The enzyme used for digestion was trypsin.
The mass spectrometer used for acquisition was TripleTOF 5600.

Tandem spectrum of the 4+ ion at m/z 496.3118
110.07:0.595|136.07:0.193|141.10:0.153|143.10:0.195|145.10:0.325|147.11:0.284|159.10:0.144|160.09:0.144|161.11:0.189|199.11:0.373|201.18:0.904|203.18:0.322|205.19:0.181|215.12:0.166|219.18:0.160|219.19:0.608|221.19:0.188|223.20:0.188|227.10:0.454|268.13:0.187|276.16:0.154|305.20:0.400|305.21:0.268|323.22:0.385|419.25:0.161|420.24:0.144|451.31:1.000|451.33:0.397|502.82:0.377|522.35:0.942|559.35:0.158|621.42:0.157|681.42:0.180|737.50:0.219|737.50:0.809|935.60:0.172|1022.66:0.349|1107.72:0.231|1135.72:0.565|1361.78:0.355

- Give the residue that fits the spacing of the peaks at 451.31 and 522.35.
  It works out to 71.04, which fits alanine (A) (residue mass 71.04).

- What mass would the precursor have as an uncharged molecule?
  1981.218 Da, which is the difference m/z − 1.00728 multiplied by 4.

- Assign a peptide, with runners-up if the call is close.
  (itraq8)-K(itraq8)PTSLPEVAK(itraq8)
Assignment confidence: confident, 98%

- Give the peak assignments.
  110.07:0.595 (none)|136.07:0.193 (none)|141.10:0.153 (none)|143.10:0.195 (none)|145.10:0.325 (none)|147.11:0.284 (none)|159.10:0.144 (none)|160.09:0.144 (none)|161.11:0.189 (none)|199.11:0.373 (none)|201.18:0.904 (none)|203.18:0.322 (none)|205.19:0.181 (none)|215.12:0.166 (none)|219.18:0.160 (none)|219.19:0.608 (none)|221.19:0.188 (none)|223.20:0.188 (none)|227.10:0.454 (none)|268.13:0.187 (none)|276.16:0.154 (none)|305.20:0.400 (none)|305.21:0.268 (tag ion)|323.22:0.385 (none)|419.25:0.161 (none)|420.24:0.144 (none)|451.31:1.000 (y1)|451.33:0.397 (none)|502.82:0.377 (b4-H2O 2+)|522.35:0.942 (y2)|559.35:0.158 (b5-H2O 2+)|621.42:0.157 (y3)|681.42:0.180 (b7 2+)|737.50:0.219 (none)|737.50:0.809 (b1)|935.60:0.172 (b3)|1022.66:0.349 (b4)|1107.72:0.231 (a5)|1135.72:0.565 (b5)|1361.78:0.355 (none)

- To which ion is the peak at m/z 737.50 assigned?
  The peak at m/z 737.50 belongs to b1, i.e. the first residue (K), charge 1+.

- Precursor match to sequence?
  Since the calculated m/z is 496.3158, the error works out to -8.0 ppm.

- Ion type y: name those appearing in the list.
  y1, y2 and y3.

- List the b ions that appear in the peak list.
  b1, b3, b4, b5 and b7.